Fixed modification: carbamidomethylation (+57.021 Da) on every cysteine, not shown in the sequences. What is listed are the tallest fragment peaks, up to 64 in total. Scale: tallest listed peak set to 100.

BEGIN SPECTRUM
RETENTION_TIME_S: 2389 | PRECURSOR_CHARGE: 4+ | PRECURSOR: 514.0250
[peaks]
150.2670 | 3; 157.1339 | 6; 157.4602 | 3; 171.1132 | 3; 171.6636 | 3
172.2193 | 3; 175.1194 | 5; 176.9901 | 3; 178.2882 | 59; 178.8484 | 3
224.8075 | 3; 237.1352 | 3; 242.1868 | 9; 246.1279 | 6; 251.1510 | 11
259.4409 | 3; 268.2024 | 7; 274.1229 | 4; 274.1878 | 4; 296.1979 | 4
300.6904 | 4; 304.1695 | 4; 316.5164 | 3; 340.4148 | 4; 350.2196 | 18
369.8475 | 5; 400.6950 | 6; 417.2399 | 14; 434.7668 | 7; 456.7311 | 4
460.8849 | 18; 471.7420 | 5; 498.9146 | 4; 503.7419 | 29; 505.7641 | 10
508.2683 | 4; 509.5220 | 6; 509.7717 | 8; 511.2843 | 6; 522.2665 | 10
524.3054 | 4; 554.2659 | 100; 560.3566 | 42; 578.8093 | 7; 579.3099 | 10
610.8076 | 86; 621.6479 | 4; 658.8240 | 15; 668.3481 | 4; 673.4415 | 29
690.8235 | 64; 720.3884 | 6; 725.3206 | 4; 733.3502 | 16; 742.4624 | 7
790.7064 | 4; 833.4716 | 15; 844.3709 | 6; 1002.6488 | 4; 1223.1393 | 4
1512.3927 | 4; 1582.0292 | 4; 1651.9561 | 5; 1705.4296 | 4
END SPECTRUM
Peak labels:
- 554.27: y10++
- 610.81: y11++
- 690.82: y12++
- 560.36: b5
- 503.74: y9++
- 673.44: b6
- 350.22: b3
- 460.88: y12+++
- 833.47: b7
- 658.82: y12-CH4SO++
- 417.24: b7++
- 251.15: b2
- 522.27: y10-CH4SO++
- 579.31: y11-CH4SO++ 13C
- 509.77: precursor-NH3++++
- 578.81: y11-CH4SO++
- 509.52: precursor-H2O++++
- 246.13: int(IC-CO)
- 175.12: y1
- 369.85: y10+++
- 471.74: y9-CH4SO++
- 524.31: b9++
- 274.12: int(IC)
- 237.14: int(HV)
Top hit: LHVPLICITGRPESSM(ox)AR
Match probability: 0.90
Modifications: oxidation on M16
Precursor error: +4.9 ppm
Explained intensity: 68%
Backbone bonds with an ion: 8 of 17
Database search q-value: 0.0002
Protein's organism: Escherichia coli
Observed mass: 2052.071 Da
Order not shown by the fragments: L1-H2, P4-L5, G10-A17

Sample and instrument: The sample comes from Escherichia coli. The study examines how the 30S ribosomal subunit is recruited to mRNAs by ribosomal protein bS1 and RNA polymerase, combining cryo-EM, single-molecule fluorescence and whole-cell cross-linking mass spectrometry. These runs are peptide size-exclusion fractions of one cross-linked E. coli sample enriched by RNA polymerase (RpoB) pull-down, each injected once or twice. Recorded for this sample: fraction: peptide SEC fraction 8. The protease used was trypsin. MS/MS on Orbitrap Fusion Lumos, fragmentation by HCD.